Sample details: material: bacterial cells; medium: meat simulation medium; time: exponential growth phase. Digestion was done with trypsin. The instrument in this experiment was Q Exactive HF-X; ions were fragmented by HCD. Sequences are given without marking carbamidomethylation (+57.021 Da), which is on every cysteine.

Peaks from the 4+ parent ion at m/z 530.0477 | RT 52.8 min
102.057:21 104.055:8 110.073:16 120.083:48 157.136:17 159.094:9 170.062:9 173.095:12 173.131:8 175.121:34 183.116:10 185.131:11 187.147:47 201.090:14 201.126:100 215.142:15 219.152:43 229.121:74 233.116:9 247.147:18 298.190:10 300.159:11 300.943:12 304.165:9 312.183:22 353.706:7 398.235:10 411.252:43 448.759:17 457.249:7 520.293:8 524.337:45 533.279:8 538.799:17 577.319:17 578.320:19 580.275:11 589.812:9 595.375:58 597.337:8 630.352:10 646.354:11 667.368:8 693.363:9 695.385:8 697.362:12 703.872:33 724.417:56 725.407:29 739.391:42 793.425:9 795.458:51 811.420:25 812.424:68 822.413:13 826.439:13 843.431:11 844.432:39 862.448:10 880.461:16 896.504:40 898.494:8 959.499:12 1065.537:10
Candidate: VEVGTHLGLDSLTAEALVHR
Posterior probability: 0.99
Formula: C92H153N27O30
Theoretical neutral mass: 2116.1277 Da
Precursor mass error: +16.0 ppm
Matched intensity: 52%
From protein: Alpha-glycerophosphate oxidase (RAK27_15370, A0AAW9JXK7)
Residues: 433-452
Neutral mass: 2116.162 Da
Order not shown by the fragments: V1-E2, T5-G8, L9-L12
Marked peaks:
102.057 21 Imm-E
104.055 8 n/a
110.073 16 Imm-H
120.083 48 n/a
157.136 17 n/a
159.094 9 n/a
170.062 9 n/a
173.095 12 TA internal
173.131 8 n/a
175.121 34 y1
183.116 10 n/a
185.131 11 n/a
187.147 47 LT-CO internal
201.090 14 AE internal
201.126 100 a2
215.142 15 LT internal
219.152 43 n/a
229.121 74 b2
233.116 9 n/a
247.147 18 n/a
298.190 10 y5^2
300.159 11 n/a
300.943 12 n/a
304.165 9 n/a
312.183 22 y2
353.706 7 y6-H2O^2
398.235 10 y7^2
411.252 43 y3
448.759 17 y8^2
457.249 7 n/a
520.293 8 n/a
524.337 45 y4
533.279 8 n/a
538.799 17 n/a
577.319 17 n/a
578.320 19 y16^3
580.275 11 n/a
589.812 9 n/a
595.375 58 y5
597.337 8 y17^3
630.352 10 y18^3
646.354 11 n/a
667.368 8 n/a
693.363 9 n/a
695.385 8 n/a
697.362 12 n/a
703.872 33 n/a
724.417 56 y6
725.407 29 n/a
739.391 42 n/a
793.425 9 b8
795.458 51 y7
811.420 25 n/a
812.424 68 n/a
822.413 13 n/a
826.439 13 n/a
843.431 11 n/a
844.432 39 n/a
862.448 10 n/a
880.461 16 n/a
896.504 40 y8
898.494 8 n/a
959.499 12 n/a
1065.537 10 n/a
Probable second peptide in the scan: IADLLDKEIFEER/3 at m/z 530.96, with b2 185.131, b3 300.159, y2 304.165, y5 693.363, y6 822.413, b8 898.494, y8 1065.537